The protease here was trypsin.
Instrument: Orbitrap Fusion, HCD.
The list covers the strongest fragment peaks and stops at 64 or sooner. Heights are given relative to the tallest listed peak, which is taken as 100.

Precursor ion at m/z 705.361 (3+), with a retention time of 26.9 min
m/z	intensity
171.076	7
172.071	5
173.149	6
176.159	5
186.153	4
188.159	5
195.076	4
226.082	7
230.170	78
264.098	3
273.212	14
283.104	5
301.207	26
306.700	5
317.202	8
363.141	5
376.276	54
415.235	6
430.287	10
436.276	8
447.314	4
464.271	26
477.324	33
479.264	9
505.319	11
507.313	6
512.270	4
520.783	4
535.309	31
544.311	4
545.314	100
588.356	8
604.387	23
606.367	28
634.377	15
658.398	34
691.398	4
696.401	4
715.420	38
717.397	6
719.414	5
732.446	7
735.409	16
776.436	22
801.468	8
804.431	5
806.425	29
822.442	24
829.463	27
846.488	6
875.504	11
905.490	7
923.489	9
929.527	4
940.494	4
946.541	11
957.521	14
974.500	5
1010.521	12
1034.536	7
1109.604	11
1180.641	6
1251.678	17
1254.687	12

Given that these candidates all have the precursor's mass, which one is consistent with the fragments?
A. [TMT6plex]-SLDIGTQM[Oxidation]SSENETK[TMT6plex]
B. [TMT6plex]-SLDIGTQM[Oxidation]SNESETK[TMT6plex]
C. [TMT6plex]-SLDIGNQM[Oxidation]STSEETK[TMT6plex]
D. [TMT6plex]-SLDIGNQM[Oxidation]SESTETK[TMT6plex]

Choose C, [TMT6plex]-SLDIGNQM[Oxidation]STSEETK[TMT6plex]. Number of matched b and y ions: 9 for A, 10 for B, 14 for C and 12 for D.

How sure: very high, 99%
Ions assigned: 376.276 -> y(1), 477.324 -> y(2), 606.367 -> y(3), 735.409 -> y(4), 822.442 -> y(5), 923.489 -> y(6), 1010.521 -> y(7), 317.202 -> b(1), 430.287 -> b(2), 545.314 -> b(3), 658.398 -> b(4), 715.420 -> b(5), 829.463 -> b(6), 957.521 -> b(7), 588.356 -> y(3)-H2O, 717.397 -> y(4)-H2O, 804.431 -> y(5)-H2O, 940.494 -> b(7)-NH3, 801.468 -> a(6), 929.527 -> a(7), 172.071 -> int GN, 230.170 -> whole tag
Probably mixed in: [TMT6plex]-AYAVGDVEK[TMT6plex], charge 2, m/z 705.41; its peaks: 464.271 -> b(2), 505.319 -> y(2), 535.309 -> b(3), 604.387 -> y(3), 634.377 -> b(4), 691.398 -> b(5), 719.414 -> y(4), 776.436 -> y(5), 806.425 -> b(6), 875.504 -> y(6), 905.490 -> b(7), 946.541 -> y(7), 1034.536 -> b(8), 1109.604 -> y(8)